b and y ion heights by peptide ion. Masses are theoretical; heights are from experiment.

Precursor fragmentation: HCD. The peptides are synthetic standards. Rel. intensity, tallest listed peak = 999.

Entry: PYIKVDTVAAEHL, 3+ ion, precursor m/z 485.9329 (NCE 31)
1187.631 / 20 [b_11]; 1082.584 / 50 [y_10]; 1058.588 / 20 [b_10]; 987.551 / 20 [b_9]; 954.489 / 150 [y_9]
916.514 / 50 [b_8]; 855.421 / 130 [y_8]; 817.445 / 170 [b_7]; 740.394 / 140 [y_7]; 716.398 / 70 [b_6]
679.869 / 240 [y_12^2]; 662.848 / 20 [b_12^2]; 639.346 / 170 [y_6]; 601.371 / 70 [b_5]; 598.338 / 160 [y_11^2]
541.796 / 280 [y_10^2]; 540.278 / 999 [y_5]; 529.798 / 40 [b_10^2]; 502.302 / 60 [b_4]; 494.279 / 100 [b_9^2]
469.241 / 360 [y_4]; 458.761 / 60 [b_8^2]; 398.203 / 140 [y_3]; 374.207 / 130 [b_3]; 358.703 / 160 [b_6^2]
320.177 / 20 [y_6^2]; 301.189 / 20 [b_5^2]; 270.642 / 20 [y_5^2]; 269.161 / 549 [y_2]; 261.123 / 330 [b_2]
132.102 / 30 [y_1]

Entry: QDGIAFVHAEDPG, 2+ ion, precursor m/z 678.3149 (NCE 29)
1227.564 / 50 [y_12]; 1183.538 / 100 [b_11]; 1112.537 / 120 [y_11]; 1068.511 / 30 [b_10]; 942.432 / 320 [y_9]
939.468 / 20 [b_9]; 871.394 / 130 [y_8]; 868.431 / 20 [b_8]; 724.326 / 80 [y_7]; 632.304 / 30 [b_6]
625.258 / 190 [y_6]; 614.286 / 60 [y_12^2]; 592.273 / 20 [b_11^2]; 488.199 / 20 [y_5]; 485.235 / 20 [b_5]
414.198 / 80 [b_4]; 301.114 / 220 [b_3]; 288.119 / 190 [y_3]; 244.093 / 220 [b_2]; 173.092 / 999 [y_2]

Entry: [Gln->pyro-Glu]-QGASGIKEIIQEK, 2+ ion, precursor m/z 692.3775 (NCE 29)
1237.642 / 130 [b_12]; 1144.657 / 10 [y_10]; 1108.600 / 170 [b_11]; 1057.625 / 80 [y_9]; 1000.604 / 60 [y_8]
980.541 / 330 [b_10]; 887.520 / 589 [y_7]; 867.457 / 569 [b_9]; 759.425 / 460 [y_6]; 754.373 / 500 [b_8]
636.862 / 20 [y_12^2]; 630.382 / 310 [y_5]; 625.330 / 30 [b_7]; 619.325 / 50 [b_12^2]; 608.351 / 100 [y_11^2]
572.832 / 290 [y_10^2]; 554.803 / 10 [b_11^2]; 529.316 / 260 [y_9^2]; 517.298 / 460 [y_4]; 500.806 / 70 [y_8^2]
497.235 / 420 [b_6]; 490.774 / 100 [b_10^2]; 444.263 / 160 [y_7^2]; 434.232 / 60 [b_9^2]; 404.214 / 679 [y_3]
384.151 / 589 [b_5]; 377.690 / 20 [b_8^2]; 327.130 / 150 [b_4]; 276.155 / 999 [y_2]; 240.098 / 130 [b_3]
147.113 / 819 [y_1]

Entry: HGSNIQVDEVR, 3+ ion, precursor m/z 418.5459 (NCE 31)
745.384 / 120 [y_6]; 637.305 / 120 [b_6]; 617.325 / 549 [y_5]; 518.257 / 420 [y_4]; 509.247 / 300 [b_5]
403.230 / 240 [y_3]; 396.163 / 999 [b_4]; 282.120 / 80 [b_3]; 274.187 / 310 [y_2]; 255.127 / 30 [b_5^2]
195.088 / 160 [b_2]; 175.119 / 160 [y_1]

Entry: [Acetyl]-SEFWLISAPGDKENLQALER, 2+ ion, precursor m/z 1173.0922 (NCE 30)
1940.024 / 10 [y_17]; 1753.944 / 50 [y_16]; 1640.860 / 130 [y_15]; 1527.776 / 410 [y_14]; 1440.744 / 260 [y_13]
1369.707 / 799 [y_12]; 1272.654 / 50 [y_11]; 1215.633 / 30 [y_10]; 1108.571 / 20 [y_19^2]; 1100.606 / 170 [y_9]
1044.050 / 60 [y_18^2]; 972.511 / 60 [y_8]; 970.515 / 90 [y_17^2]; 905.440 / 80 [b_7]; 877.476 / 80 [y_16^2]
843.468 / 50 [y_7]; 820.934 / 200 [y_15^2]; 818.408 / 190 [b_6]; 764.392 / 190 [y_14^2]; 729.425 / 30 [y_6]
720.876 / 110 [y_13^2]; 705.324 / 669 [b_5]; 685.357 / 240 [y_12^2]; 616.341 / 40 [y_5]; 592.240 / 999 [b_4]
488.283 / 50 [y_4]; 417.246 / 30 [y_3]; 406.161 / 729 [b_3]; 304.162 / 30 [y_2]; 259.092 / 50 [b_2]
175.119 / 70 [y_1]; 130.050 / 20 [b_1]